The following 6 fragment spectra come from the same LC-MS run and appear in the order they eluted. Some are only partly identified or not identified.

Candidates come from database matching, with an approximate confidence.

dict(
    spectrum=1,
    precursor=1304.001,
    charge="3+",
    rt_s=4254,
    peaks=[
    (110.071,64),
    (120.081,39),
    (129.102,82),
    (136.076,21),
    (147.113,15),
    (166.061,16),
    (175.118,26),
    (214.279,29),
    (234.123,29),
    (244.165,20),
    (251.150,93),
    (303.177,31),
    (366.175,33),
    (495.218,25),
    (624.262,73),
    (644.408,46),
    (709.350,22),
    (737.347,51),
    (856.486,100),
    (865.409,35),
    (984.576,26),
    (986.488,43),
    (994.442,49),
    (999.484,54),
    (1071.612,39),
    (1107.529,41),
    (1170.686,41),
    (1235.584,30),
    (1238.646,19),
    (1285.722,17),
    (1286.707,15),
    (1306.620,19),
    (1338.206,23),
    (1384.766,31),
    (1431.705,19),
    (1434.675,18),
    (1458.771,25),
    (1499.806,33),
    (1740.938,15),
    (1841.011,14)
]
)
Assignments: y1 +R at 175.118; y6 at 644.408; y8 +PD at 856.486; y9 +K at 984.576; y10 +S at 1071.612; y11 +V at 1170.686; y12 +D at 1285.722; y13 +V at 1384.766; y14 +D at 1499.806; y16 +QI at 1740.938; y22(2+) at 1238.646; y24(2+) +AQ at 1338.206; y26(2+) +LQ at 1458.771; b2 +LH at 251.150; b3 +D at 366.175; b4 +E at 495.218; b5 +E at 624.262; b6 +I at 737.347; b7 +Q at 865.409; b8 +E at 994.442; b9 +L at 1107.529; b10 +Q at 1235.584; b11 +A at 1306.620; b12 +Q at 1434.675; a6 at 709.350; H immonium at 110.071
Best hit: LHDEEIQELQAQIQEQ(deam)HVQIDVDVSKPDLTAALR - toss-up / LHDEEIQELQAQIQ(deam)EQHVQIDVDVSKPDLTAALR - long shot / LHDEEIQELQAQIQEQHVQ(deam)IDVDVSKPDLTAALR - long shot

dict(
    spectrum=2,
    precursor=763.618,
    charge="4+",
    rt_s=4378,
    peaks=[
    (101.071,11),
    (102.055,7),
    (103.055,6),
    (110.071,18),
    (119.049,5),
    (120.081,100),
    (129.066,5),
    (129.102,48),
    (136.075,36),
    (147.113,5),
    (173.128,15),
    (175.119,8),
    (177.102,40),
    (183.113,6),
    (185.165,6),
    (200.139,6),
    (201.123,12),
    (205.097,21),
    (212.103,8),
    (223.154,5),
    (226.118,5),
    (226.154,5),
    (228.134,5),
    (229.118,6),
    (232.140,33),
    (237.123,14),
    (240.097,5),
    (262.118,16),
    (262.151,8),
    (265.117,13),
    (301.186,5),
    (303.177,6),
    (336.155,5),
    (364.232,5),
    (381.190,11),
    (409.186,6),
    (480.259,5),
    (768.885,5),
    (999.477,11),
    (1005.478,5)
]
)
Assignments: no ion series assigned
Best hit: unknown

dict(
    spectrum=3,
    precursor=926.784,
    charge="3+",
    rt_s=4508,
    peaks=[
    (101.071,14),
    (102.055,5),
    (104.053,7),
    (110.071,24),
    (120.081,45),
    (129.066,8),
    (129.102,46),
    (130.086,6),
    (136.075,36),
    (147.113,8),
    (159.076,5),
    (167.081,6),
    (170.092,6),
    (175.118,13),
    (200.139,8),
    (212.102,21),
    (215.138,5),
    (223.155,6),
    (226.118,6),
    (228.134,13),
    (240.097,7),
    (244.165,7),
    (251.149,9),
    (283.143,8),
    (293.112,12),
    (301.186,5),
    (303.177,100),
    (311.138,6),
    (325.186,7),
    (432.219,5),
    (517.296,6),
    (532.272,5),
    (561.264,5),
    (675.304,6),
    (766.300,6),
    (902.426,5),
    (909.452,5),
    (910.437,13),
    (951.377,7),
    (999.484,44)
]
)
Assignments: no ion series assigned
Best hit: unassigned

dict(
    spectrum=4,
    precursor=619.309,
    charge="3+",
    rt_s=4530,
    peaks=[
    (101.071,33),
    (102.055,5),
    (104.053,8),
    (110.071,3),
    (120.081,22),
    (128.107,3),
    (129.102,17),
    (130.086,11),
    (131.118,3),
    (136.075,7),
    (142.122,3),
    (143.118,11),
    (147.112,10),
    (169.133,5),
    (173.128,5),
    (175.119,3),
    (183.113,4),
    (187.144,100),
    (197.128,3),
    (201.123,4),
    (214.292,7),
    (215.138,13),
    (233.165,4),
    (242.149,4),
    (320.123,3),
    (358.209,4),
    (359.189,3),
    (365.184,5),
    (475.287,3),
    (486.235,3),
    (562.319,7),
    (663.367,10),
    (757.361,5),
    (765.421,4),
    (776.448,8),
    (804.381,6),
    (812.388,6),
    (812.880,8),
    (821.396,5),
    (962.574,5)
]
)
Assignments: y1 +K at 147.112; y3 +SM at 365.184; y13(2+) at 757.361; y14(2+) +Q at 821.396; b2 +TL at 215.138; y1-18 at 129.102; y1-17 at 130.086; y7-17 at 804.381; y14-18(2+) at 812.388; y14-17(2+) at 812.880; b2-18 at 197.128; a2 at 187.144; LS-28 internal at 173.128; LS-18 internal at 183.113; LS internal at 201.123; LQ internal at 242.149; Q immonium at 101.071; E immonium at 102.055; M immonium at 104.053
Best hit: TLQGLEIELQSQLSMK with a calcium ion in place of two protons (+37.947 Da) (unlocalised) - long shot / TIQGLEIELQSQLSMK with a calcium ion in place of two protons (+37.947 Da); the site is not settled - long shot

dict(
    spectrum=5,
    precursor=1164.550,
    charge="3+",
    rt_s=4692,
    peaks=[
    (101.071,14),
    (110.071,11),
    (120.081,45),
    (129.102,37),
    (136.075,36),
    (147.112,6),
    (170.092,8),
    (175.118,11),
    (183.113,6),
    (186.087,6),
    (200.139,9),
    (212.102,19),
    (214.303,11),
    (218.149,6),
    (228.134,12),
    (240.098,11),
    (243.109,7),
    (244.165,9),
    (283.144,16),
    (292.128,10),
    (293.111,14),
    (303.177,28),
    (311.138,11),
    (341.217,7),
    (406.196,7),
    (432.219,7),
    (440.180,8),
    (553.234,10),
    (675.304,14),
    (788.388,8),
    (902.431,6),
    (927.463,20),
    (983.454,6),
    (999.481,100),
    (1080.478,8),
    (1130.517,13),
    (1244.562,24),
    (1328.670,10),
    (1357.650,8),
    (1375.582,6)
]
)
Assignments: y1 +K at 147.112; y2 +A at 218.149; b2 +QG at 186.087; b15 at 1244.562; y1-18 at 129.102; y2-18 at 200.139; b3-17 at 240.098; b4-17 at 311.138; a1 at 101.071
Best hit: QGAAASGASASRGGDAAWSEAEPGSRSAAVSASSPEAK as its M+2 isotope - toss-up

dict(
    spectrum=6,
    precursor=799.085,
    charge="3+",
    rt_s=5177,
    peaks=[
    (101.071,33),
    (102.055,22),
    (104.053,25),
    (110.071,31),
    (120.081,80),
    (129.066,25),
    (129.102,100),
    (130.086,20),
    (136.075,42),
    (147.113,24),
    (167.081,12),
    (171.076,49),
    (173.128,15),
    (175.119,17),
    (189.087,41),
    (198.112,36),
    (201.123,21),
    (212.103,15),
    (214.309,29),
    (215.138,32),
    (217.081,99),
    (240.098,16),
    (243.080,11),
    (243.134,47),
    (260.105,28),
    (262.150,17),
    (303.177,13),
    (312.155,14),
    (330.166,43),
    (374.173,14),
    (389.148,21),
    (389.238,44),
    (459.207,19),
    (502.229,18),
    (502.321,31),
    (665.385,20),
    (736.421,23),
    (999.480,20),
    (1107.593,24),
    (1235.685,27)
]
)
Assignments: y1 +K at 147.113; y2 +K(glut) at 389.238; y3 +L at 502.321; y4 +Y at 665.385; y5 +A at 736.421; y8 +EEL at 1107.593; y9 +K at 1235.685; b2 +TD at 217.081; b3 +L at 330.166; b4 +E at 459.207; y1-18 at 129.102; y1-17 at 130.086; b3-18 at 312.155; a2 at 189.087; SL-28 internal at 173.128; SL internal at 201.123; LE-28 internal at 215.138; LE internal at 243.134; MQ internal at 260.105; LEM internal at 374.173; EMQ internal at 389.148; LEMQ internal at 502.229; Q immonium at 101.071; E immonium at 102.055; M immonium at 104.053; Y immonium at 136.075
Best hit: TDLEMQIESLKEELAYLK(glut)K - very likely

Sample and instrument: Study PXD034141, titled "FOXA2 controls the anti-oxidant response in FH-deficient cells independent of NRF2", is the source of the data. Organism of origin: Mus musculus. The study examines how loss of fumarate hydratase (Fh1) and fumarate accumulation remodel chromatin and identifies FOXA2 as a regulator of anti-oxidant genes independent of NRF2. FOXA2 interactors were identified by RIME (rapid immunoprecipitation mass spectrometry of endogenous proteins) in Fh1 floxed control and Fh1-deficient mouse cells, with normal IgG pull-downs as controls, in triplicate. Experimental condition: strain: Fh1-/- clone 1 cell line; material: cells; genotype: Fh1 knockout; time: 48 hours culture; extract: RIME immunoprecipitation, on-bead tryptic digest. Protease: trypsin. Peptides were fragmented with HCD and the spectra were recorded on Q Exactive HF.